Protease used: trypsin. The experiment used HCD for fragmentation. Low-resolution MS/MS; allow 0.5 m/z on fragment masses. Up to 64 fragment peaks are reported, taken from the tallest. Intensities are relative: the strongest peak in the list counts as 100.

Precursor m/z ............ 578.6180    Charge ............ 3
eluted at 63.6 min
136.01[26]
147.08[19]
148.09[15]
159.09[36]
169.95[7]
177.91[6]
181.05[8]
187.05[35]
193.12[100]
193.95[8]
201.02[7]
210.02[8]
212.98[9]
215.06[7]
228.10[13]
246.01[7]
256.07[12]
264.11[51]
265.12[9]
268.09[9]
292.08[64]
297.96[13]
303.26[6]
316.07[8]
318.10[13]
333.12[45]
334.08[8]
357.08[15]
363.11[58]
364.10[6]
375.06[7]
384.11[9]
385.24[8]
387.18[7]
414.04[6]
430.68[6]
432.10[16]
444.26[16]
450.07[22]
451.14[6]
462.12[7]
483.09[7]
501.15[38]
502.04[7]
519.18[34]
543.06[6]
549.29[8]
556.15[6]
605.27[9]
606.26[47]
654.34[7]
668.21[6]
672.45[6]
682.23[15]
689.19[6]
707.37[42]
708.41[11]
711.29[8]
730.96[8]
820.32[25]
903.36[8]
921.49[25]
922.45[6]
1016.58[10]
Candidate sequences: {"(cam)-YAASSYLTLTGSEWK": 0.75}
Observed mass: 1732.832 Da
Peak assignments:
- immonium Y, 136.01
- y1, 147.08
- immonium W, 159.09
- a1, 193.12
- a2, 264.11
- b2, 292.08
- y2-NH3, 316.07
- y2, 333.12
- b3, 363.11
- b3 M+1, 364.10
- b4-H2O, 432.10
- y3-H2O, 444.26
- b4, 450.07
- b4 M+1, 451.14
- y3, 462.12
- b5-H2O, 519.18
- y4, 549.29
- y5, 606.26
- b6-H2O, 682.23
- y6-H2O, 689.19
- y6, 707.37
- y6 M+1, 708.41
- y7, 820.32
- y8, 921.49
- y8 M+1, 922.45